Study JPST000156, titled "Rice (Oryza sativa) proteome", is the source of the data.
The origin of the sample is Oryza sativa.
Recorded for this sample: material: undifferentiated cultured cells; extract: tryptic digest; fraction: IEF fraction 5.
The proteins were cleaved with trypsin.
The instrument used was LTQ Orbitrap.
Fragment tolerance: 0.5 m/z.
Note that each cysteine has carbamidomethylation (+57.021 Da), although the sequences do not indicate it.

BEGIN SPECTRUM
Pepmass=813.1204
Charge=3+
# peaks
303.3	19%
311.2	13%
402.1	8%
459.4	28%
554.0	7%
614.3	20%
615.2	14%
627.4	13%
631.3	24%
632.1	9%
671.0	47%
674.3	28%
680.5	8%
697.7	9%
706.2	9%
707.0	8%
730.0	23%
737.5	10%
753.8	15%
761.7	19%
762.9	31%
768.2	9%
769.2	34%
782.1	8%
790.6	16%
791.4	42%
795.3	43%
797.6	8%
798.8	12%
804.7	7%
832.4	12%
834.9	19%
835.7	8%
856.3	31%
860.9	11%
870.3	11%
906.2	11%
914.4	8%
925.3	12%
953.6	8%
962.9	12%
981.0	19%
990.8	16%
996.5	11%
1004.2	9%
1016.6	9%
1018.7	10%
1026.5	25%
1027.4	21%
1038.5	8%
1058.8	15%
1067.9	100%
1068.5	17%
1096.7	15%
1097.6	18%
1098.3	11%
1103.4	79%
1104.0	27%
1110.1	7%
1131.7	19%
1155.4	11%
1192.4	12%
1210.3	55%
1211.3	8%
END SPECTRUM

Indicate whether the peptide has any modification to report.
Nope.

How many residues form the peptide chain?
It has 28 residues.

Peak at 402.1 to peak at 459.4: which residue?
Observed difference: 57.3. Matching residue: glycine (G). Residue mass: 57.0.

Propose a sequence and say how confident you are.
1) GATGVAGLAASGLALPAQVASSQGVAGR (99%)

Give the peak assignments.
[(303.3, "y3"), (402.1, "y4"), (459.4, "y5"), (674.3, "y7"), (832.4, "y9"), (614.3, "y13^2+"), (671.0, "y14^2+"), (706.2, "y15^2+"), (762.9, "y16^2+"), (791.4, "y17^2+"), (834.9, "y18^2+"), (870.3, "y19^2+"), (906.2, "y20^2+"), (962.9, "y21^2+"), (1155.4, "y26^2+"), (627.4, "b8"), (769.2, "b10"), (856.3, "b11"), (1097.6, "b14"), (1018.7, "b24^2+"), (1067.9, "b25^2+"), (1103.4, "b26^2+"), (914.4, "y10-NH3"), (953.6, "y21-H2O^2+"), (981.0, "b23-H2O^2+"), (1026.5, "b13 or y23^2+")]

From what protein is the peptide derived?
Os01g0937100 protein (Os01g0937100, Q8S1V0), residues 171 to 198 (other genes whose proteins hold it: 1).

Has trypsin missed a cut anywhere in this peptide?
No.

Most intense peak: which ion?
At m/z 1067.9: b25^2+, corresponding to the first 25 residues (GATGVAGLAASGLALPAQVASSQGV), charge 2+.